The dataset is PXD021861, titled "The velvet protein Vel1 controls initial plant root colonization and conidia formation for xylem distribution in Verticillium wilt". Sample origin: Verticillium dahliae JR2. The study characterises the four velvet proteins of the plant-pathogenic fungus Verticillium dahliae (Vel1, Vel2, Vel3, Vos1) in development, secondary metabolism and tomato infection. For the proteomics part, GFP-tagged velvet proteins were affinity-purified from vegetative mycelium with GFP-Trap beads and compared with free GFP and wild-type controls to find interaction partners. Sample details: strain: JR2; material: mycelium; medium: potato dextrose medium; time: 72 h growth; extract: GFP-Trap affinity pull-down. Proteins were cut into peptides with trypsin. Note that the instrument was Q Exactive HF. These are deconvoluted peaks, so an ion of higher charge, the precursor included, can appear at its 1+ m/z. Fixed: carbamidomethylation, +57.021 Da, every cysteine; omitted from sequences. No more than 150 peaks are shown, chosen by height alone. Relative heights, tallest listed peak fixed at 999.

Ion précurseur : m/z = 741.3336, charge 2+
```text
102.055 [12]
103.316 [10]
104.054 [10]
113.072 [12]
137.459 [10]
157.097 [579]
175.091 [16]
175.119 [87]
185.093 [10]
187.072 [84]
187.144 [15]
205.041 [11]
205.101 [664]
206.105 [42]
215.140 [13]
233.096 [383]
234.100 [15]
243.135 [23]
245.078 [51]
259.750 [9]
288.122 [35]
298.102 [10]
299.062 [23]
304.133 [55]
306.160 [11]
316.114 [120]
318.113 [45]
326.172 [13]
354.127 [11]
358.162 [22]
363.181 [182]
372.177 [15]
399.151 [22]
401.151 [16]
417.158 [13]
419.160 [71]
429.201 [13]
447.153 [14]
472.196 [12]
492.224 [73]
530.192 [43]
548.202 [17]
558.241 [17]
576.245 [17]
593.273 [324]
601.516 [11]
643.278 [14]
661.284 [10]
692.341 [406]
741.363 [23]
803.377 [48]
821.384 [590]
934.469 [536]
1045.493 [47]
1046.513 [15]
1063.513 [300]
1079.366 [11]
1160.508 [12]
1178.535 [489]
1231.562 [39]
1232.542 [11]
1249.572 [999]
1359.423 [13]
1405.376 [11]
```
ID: TMADELEVTEGMR
Probability correct: 99%
Monoisotopic mass: 1480.6538 Da; Precursor error: -0.8 ppm; Explained intensity: 87%; Bond coverage: 11 of 12; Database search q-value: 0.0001; Stretches of unproven order: T1-M2
Ion assignments: 102.055 -> Imm-E | 104.054 -> Imm-M | 175.119 -> y1+ | 187.072 -> internal AD | 205.101 -> a2+ | 206.105 -> a2+ M+1 | 215.140 -> internal EL-CO | 233.096 -> b2+ | 234.100 -> b2+ M+1 | 243.135 -> internal EL | 245.078 -> internal DE | 288.122 -> internal TEG | 298.102 -> internal ADE-H2O | 304.133 -> b3+ | 306.160 -> y2+ | 316.114 -> internal ADE | 318.113 -> internal MAD | 358.162 -> internal DEL | 363.181 -> y3+ | 372.177 -> internal ELE | 401.151 -> b4-H2O+ | 419.160 -> b4+ | 429.201 -> internal ADEL | 447.153 -> internal MADE | 492.224 -> y4+ | 530.192 -> b5-H2O+ | 548.202 -> b5+ | 576.245 -> y5-NH3+ | 593.273 -> y5+ | 643.278 -> b6-H2O+ | 661.284 -> b6+ | 692.341 -> y6+ | 803.377 -> y7-H2O+ | 821.384 -> y7+ | 934.469 -> y8+ | 1045.493 -> y9-H2O+ | 1063.513 -> y9+ | 1178.535 -> y10+ | 1231.562 -> y11-H2O+ | 1232.542 -> y11-NH3+ | 1249.572 -> y11+